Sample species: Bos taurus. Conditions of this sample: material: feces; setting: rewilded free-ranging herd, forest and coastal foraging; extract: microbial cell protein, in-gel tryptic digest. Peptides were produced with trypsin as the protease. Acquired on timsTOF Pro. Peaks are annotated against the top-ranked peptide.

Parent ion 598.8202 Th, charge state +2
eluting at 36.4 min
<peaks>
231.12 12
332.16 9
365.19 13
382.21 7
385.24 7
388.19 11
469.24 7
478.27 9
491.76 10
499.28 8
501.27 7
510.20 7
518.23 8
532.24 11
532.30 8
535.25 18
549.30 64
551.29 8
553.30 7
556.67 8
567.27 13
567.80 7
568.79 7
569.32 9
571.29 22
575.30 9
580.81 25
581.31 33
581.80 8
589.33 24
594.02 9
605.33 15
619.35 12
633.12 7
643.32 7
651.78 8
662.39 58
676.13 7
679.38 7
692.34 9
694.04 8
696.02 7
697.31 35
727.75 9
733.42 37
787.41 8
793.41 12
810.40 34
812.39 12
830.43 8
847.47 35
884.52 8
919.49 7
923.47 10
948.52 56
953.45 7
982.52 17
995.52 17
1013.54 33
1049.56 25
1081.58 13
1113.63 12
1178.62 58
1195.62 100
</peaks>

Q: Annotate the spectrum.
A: 332.16: b3-H2O, 365.19: y3, 478.27: y4, 518.23: b5-NH3, 535.25: b5, 549.30: y5, 662.39: y6, 733.42: y7, 847.47: y8, 948.52: y9, 1049.56: y10

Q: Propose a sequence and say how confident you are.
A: FTTNAIALAM(+15.99)K, 0.99

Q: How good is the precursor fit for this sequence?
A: The error is -1.0 ppm relative to the theoretical m/z of 598.8208.

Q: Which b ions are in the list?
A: b5.

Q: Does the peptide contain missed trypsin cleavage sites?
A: Zero missed sites.

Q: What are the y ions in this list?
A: y3, y4, y5, y6, y7, y8, y9 and y10.